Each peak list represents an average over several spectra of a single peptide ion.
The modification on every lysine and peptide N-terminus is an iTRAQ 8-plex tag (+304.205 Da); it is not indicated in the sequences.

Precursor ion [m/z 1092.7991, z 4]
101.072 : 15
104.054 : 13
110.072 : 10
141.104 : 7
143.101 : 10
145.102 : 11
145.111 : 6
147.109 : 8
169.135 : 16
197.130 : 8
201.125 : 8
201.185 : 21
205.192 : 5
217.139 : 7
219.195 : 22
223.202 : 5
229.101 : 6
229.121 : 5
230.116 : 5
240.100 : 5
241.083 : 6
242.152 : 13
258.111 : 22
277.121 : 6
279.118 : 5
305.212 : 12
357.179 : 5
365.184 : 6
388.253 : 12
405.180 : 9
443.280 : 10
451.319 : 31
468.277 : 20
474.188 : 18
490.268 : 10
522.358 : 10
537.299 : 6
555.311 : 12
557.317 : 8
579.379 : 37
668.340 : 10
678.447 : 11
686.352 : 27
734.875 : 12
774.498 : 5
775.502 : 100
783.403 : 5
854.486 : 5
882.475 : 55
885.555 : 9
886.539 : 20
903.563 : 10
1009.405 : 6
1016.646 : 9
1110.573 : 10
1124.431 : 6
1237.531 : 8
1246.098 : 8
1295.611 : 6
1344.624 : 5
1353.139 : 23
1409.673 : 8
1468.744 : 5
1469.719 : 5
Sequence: YSMPVPMMNIINGGEHADNNVDIQEFMIQPVGAK - 0.90
Explained intensity: 70%; Bond coverage: 14 of 33; Taxon: Escherichia coli; Residues whose order the peaks leave open: P6-M7, M8-I10, I11-M27
Annotation: 101.072 -> imm(Q), 104.054 -> imm(M), 110.072 -> imm(H), 169.135 -> int PV-CO, 197.130 -> int PV, 201.125 -> int DI-CO, 229.101 -> int MP, 229.121 -> int DI, 230.116 -> int QE-CO, 240.100 -> int QE-H2O, 242.152 -> int IQ, 258.111 -> int QE, 277.121 -> int EF, 279.118 -> int FM, 305.212 -> cleaved tag, 357.179 -> int DIQ, 388.253 -> y_5^2, 405.180 -> int QEF, 451.319 -> y_1, 468.277 -> b_1, 474.188 -> int PMMN, 522.358 -> y_2, 537.299 -> b_2-H2O, 555.311 -> b_2, 579.379 -> y_3, 668.340 -> b_3-H2O, 678.447 -> y_4, 686.352 -> b_3, 775.502 -> y_5, 783.403 -> b_4, 854.486 -> a_5, 882.475 -> b_5, 886.539 -> y_6-NH3, 903.563 -> y_6, 1016.646 -> y_7, 1110.573 -> b_7, 1468.744 -> b_10

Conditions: Taxonomy: Escherichia coli. Fragmentation technique: HCD.